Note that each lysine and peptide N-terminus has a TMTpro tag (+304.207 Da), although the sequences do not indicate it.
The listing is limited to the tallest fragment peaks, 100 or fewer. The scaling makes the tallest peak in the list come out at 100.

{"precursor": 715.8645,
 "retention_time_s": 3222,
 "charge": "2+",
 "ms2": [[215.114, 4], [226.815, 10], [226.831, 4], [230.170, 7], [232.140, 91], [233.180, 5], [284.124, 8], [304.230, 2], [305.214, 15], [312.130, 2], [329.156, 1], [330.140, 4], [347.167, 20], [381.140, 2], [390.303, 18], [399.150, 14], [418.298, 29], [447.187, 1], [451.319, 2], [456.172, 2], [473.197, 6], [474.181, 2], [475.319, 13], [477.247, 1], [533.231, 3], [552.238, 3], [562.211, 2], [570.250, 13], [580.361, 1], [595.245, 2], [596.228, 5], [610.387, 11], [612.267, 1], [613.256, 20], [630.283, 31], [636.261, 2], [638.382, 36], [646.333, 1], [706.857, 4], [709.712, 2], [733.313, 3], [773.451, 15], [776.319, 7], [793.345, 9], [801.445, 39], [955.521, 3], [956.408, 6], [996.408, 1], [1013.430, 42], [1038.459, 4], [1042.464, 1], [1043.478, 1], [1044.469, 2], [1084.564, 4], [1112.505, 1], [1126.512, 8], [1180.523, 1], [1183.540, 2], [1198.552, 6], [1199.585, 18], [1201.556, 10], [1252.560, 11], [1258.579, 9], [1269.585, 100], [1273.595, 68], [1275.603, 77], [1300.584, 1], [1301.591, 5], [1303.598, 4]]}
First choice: IGYYPGEDGR (prob. 0.99)
Theoretical neutral mass: 1429.7162 Da
Source protein: AMP-ligase (Bd3151, Q6MIK4)
Location: 239-248
Organism: Bdellovibrio bacteriovorus
Precursor neutral mass: 1429.714 Da
Peak assignments:
y2	232.140
y3	347.167
y5	533.231
y6	630.283
y7	793.345
y8	956.408
y9	1013.430
b1	418.298
b2	475.319
b3	638.382
b4	801.445
b6	955.521
b7	1084.564
b8	1199.585
y2-NH3	215.114
y3-H2O	329.156
y3-NH3	330.140
y6-H2O	612.267
y6-NH3	613.256
y7-NH3	776.319
y9-NH3	996.408
a1	390.303
a3	610.387
a4	773.451
p-H2O 2+	706.857
internal-PGE	284.124
internal-PGED	399.150
internal-YPGE	447.187
internal-PGEDG	456.172
tag ion	305.214

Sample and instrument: This sample is of Bdellovibrio bacteriovorus HD100 origin. Protease used: trypsin. Data were collected on Orbitrap Fusion Lumos.